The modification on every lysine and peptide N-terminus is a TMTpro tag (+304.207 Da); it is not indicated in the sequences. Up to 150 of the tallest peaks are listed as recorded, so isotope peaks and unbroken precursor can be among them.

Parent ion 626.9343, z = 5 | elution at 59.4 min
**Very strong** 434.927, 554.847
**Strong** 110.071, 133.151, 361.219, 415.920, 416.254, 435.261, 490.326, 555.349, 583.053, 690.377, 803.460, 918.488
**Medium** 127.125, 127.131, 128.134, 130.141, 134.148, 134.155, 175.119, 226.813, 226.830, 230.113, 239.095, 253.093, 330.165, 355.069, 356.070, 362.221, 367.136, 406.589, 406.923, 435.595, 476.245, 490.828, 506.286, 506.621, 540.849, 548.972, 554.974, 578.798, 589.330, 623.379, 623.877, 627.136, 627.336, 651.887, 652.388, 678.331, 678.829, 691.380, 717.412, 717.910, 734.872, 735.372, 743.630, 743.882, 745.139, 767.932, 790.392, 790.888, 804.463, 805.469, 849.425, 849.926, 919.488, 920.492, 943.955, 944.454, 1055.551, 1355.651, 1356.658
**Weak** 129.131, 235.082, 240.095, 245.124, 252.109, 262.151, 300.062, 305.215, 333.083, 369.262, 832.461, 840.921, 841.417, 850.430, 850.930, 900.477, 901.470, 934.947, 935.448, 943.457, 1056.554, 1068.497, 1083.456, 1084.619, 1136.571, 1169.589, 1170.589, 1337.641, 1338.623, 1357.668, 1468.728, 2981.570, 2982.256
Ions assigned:
mz,ion
554.847,b4^2
434.927,b6^3
690.377,y6
110.071,Imm-H
435.261,b6^3 iso1
803.460,y7
918.488,y8
555.349,b4^2 iso1
415.920,b5^3
361.219,y3
490.326,b3^2
133.151,reporter
416.254,b5^3 iso1
919.488,y8 iso1
691.380,y6 iso1
134.148,reporter
804.463,y7 iso1
589.330,y5
435.595,b6^3 iso2
134.155,reporter
554.974,b9^3
130.141,reporter
127.131,reporter
127.125,reporter
476.245,y4
623.379,b5^2
651.887,b6^2
678.331,y12^2
490.828,b3^2 iso1
175.119,y1
735.372,y13^2 iso1
849.425,y15^2
623.877,b5^2 iso1
652.388,b6^2 iso1
849.926,y15^2 iso1
678.829,y12^2 iso1
734.872,y13^2
790.392,y14-17^2
1355.651,y12
790.888,y14-17^2 iso1
943.955,y17^2 iso1
230.113,y4-17^2
128.134,reporter
1055.551,y9
717.412,b7^2
920.492,y8 iso2
1356.658,y12 iso1
944.454,y17^2 iso2
253.093,int. HD
362.221,y3 iso1
717.910,b7^2 iso1
367.136,int. NHD
767.932,b8^2
805.469,y7 iso2
330.165,int. DIT
245.124,y2-17
935.448,y17-17^2 iso1
943.457,y17^2
1056.554,y9 iso1
934.947,y17-17^2
262.151,y2
129.131,reporter
1169.589,y10
900.477,y8-18
252.109,int. NH
850.430,y15^2 iso2
1170.589,y10 iso1
369.262,b1^2
305.215,intact tag
850.930,y15^2 iso3
1338.623,y12-17
1468.728,y13
1357.668,y12 iso2
1337.641,y12-18
Peptide matches:
* KLEEHGMTQLGENHDITLDVSR (almost certain, 99%)
Monoisotopic mass: 3129.6374 Da | Precursor mass error: -0.7 ppm | Matched intensity: 81% | Bonds covered: 19 of 21 | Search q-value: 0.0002

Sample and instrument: enzyme=trypsin. Recorded on Orbitrap Fusion Lumos.